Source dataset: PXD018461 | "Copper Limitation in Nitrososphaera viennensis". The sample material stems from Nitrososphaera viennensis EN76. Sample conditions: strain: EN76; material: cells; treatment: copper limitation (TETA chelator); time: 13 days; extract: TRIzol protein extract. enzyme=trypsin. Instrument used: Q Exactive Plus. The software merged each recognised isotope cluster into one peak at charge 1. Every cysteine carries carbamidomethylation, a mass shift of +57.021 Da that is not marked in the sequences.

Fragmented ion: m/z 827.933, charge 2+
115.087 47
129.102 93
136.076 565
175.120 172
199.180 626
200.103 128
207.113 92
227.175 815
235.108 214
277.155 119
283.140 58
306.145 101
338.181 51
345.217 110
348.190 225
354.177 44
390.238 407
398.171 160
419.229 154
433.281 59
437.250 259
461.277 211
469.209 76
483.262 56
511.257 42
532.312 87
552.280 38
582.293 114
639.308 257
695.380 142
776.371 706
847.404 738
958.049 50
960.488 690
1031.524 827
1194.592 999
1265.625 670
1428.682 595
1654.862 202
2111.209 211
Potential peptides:
1) ILYAYALAHSDVYR [99%]
Chemical formula: C78H115N19O21
Explained intensity: 91%
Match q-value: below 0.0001
Protein: 3-hydroxy-3-methylglutaryl coenzyme A reductase (mvaA, A0A060HJ69)
Residues: 238-251
Protein's organism: Nitrososphaera viennensis
Precursor neutral mass: 1653.851 Da
Order taken from the database: none
Identified fragments:
1194.59	y10
1031.52	y9
227.18	b2
847.40	y7
776.37	y6
960.49	y8
1265.63	y11
199.18	a2
1428.68	y12
136.08	immonium Y
390.24	b3
437.25	y3
639.31	y5
348.19	internal-LYA
235.11	internal-YA
461.28	b4
1654.86	prec
175.12	y1
398.17	internal-YAY
419.23	internal-AYAL
695.38	b6
277.16	internal-LY
306.15	internal-AYA
207.11	internal-YA-CO
469.21	internal-YAYA
433.28	a4
338.18	y2
511.26	internal-LYAY
552.28	y4